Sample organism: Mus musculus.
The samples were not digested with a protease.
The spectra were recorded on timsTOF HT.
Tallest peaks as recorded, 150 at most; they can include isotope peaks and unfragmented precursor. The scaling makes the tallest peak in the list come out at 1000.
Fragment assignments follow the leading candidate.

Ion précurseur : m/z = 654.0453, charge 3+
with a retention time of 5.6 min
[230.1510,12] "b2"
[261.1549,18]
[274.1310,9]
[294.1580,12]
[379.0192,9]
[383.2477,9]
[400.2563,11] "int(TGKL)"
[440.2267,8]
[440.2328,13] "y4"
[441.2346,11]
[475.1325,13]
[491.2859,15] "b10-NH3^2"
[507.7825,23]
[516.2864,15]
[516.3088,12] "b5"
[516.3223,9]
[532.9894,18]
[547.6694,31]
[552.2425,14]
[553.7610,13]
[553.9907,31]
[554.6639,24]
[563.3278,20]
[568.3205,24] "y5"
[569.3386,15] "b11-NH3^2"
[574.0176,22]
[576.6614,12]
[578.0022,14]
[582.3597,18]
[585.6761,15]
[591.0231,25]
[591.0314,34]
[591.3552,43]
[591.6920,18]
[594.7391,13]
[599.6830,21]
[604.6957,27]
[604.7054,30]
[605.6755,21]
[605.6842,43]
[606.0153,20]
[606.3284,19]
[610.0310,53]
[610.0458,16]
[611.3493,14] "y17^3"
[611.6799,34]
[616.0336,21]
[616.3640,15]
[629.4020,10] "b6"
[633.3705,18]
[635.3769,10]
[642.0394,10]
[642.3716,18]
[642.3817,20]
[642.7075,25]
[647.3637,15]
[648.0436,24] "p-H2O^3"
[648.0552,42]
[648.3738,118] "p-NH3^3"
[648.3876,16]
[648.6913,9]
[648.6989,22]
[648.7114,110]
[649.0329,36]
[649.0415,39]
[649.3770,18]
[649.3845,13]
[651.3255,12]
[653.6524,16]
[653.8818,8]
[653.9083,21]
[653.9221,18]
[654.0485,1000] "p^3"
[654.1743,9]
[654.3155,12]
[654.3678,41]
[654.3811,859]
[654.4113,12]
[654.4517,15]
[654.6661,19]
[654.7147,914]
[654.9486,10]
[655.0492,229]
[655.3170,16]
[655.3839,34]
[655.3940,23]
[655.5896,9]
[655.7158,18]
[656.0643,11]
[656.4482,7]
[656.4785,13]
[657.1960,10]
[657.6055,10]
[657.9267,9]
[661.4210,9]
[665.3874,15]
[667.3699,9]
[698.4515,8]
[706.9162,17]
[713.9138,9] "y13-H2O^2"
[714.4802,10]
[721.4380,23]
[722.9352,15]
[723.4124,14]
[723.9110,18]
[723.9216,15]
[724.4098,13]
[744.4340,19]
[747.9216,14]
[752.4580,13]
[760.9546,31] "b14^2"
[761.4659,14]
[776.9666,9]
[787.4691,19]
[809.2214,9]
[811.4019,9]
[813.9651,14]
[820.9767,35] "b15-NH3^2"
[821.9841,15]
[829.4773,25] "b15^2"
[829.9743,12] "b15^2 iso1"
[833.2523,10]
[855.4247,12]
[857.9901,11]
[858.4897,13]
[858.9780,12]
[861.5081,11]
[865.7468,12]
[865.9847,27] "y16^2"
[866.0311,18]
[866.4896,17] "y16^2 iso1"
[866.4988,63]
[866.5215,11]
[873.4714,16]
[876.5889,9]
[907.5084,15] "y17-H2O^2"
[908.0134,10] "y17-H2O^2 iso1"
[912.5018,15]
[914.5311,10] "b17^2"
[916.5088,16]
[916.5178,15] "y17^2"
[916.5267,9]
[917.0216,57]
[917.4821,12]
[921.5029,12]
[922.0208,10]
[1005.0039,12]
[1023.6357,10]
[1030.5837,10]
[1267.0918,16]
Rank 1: KTTGKLIAQGRHTKHLGN
Estimated confidence: 0.90
Molecular formula: C84H146N30O24
Error: +0.7 ppm
Explained intensity: 26%
Bond coverage: 8 of 17
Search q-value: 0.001
Measured neutral mass: 1959.114 Da
Stretches of unproven order: T3-K5, I7-T13, L16-G17